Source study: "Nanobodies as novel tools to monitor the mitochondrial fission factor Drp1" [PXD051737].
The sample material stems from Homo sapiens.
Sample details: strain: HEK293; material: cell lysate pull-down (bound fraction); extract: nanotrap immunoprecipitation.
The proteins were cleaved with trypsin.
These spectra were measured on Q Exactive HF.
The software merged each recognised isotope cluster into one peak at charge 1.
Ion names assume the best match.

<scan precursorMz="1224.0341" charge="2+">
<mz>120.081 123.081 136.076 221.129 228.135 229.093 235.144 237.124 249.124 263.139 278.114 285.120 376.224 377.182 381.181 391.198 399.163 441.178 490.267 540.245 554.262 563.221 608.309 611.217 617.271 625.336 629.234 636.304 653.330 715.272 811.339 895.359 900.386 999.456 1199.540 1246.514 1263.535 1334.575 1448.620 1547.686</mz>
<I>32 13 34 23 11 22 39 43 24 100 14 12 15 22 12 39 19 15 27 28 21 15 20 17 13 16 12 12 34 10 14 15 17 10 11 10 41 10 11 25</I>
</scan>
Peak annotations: 237.124: y2 | 900.386: y8 | 999.456: y9 | 263.139: b2 | 376.224: b3 | 490.267: b4 | 653.330: b5 | 1263.535: b10 | 1334.575: b11 | 1448.620: b12 | 1547.686: b13 | 636.304: b5-NH3 | 1199.540: b10-CH4SO | 1246.514: b10-NH3 | 235.144: a2 | 625.336: a5 | 221.129: internal-TF-CO | 228.135: internal-IN | 229.093: internal-NN | 249.124: internal-TF | 278.114: internal-NY | 391.198: internal-YIN | 441.178: internal-NYY | 554.262: internal-YINY | 120.081: immonium F | 136.076: immonium Y
Call: VYINYYDM(ox)NAANVGW(kyn)NNSTFA
Reliability: speculative
Not ruled out: nothing close
Measured neutral mass: 2446.054 Da